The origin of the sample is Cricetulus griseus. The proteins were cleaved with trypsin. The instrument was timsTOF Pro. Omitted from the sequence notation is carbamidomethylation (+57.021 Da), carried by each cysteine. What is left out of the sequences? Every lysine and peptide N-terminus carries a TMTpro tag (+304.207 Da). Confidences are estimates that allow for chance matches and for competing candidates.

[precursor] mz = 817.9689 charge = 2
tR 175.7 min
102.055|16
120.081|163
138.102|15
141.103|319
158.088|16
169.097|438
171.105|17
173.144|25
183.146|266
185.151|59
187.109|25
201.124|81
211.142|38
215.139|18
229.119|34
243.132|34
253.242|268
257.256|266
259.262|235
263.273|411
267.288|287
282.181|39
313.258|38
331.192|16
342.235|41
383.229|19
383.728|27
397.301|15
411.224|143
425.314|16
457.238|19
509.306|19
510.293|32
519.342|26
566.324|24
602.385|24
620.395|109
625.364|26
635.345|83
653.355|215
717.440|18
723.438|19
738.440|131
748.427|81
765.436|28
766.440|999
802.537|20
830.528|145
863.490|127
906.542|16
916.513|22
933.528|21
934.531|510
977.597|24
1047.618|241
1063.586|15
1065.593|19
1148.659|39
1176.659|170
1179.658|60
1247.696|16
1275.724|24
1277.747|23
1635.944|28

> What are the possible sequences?
GFGSLPALEVLDL, 99%

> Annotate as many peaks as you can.
766.440  b5
934.531  b7
169.097  int. PA
141.103  int. PA-CO
1047.618  b8
653.355  b4
1176.659  b9
120.081  imm F
411.224  int. PALE
738.440  a5
863.490  b6
635.345  b4-H2O
201.124  int. SL
748.427  b5-H2O
282.181  int. LPA
1148.659  a9
211.142  int. LP
243.132  int. LE
229.119  y2-H2O
510.293  int. PALEV
625.364  a4
566.324  b3
1275.724  b10
916.513  b7-H2O
509.306  b2
215.139  int. LE-CO
102.055  imm E